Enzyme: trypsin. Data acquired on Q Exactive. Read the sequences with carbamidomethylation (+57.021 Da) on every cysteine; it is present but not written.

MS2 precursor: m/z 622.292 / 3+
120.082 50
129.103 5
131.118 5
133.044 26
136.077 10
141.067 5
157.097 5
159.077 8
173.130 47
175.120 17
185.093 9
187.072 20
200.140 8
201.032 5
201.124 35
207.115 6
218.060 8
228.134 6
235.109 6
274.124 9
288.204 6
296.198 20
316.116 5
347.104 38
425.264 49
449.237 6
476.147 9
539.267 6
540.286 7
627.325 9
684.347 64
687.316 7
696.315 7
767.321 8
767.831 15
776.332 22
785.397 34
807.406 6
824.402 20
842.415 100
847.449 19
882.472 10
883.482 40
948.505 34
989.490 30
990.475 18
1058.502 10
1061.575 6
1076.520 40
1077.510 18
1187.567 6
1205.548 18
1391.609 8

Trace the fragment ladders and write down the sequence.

The neutral mass calculated from the precursor m/z 622.292 and charge 3+ is 1863.854 Da.

y ions in order from the C-terminus, measured from water plus a proton (19.018):
y1 175.120: +156.102 = R
y2 288.204: +113.084 = L/I
y3 425.264: +137.060 = H
y4 540.286: +115.022 = D
y5 627.325: +87.039 = S
y6 684.347: +57.022 = G
y7 785.397: +101.050 = T
y8 842.415: +57.018 = G
y9 989.490: +147.075 = F
y10 1076.520: +87.030 = S
y11 1205.548: +129.028 = E
y(n) 1391.609: +186.061 = a gap consistent with W, or A + D, or E + G
From the last y ion to the whole peptide (MH+): 473.25 = a stretch of undetermined residues

Putting the steps together: <473.25><186.061>ESFGTGSDHLR. This is not a full sequence. Mass does not tell L from I, so L stands for either.

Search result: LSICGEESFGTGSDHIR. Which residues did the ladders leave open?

473.25 = LSIC(+57.02) (calculated 473.231)
186.061 = GE (calculated 186.064)
The whole peptide comes to 1863.842 Da, against 1863.854 measured.

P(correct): 0.99
Peak identities: 120.08 = Imm-F | 133.04 = Imm-C(cam) | 141.07 = internal GT-H2O | 159.08 = internal GT | 173.13 = a2+ | 175.12 = y1+ | 187.07 = internal GE | 201.12 = b2+ | 207.12 = internal SF-CO | 218.06 = internal CG | 235.11 = internal SF | 274.12 = internal IC | 288.20 = y2+ | 296.20 = b3-H2O+ | 316.12 = internal GEE | 347.10 = internal CGE | 425.26 = y3+ | 476.15 = internal CGEE | 540.29 = y4+ | 627.33 = y5+ | 684.35 = y6+ | 687.32 = y13-H2O++ | 696.32 = y13++ | 767.32 = y14-H2O++ | 776.33 = y14++ | 785.40 = y7+ | 824.40 = y8-H2O+ | 842.42 = y8+ | 989.49 = y9+ | 1058.50 = y10-H2O+ | 1076.52 = y10+ | 1205.55 = y11+ | 1391.61 = y13+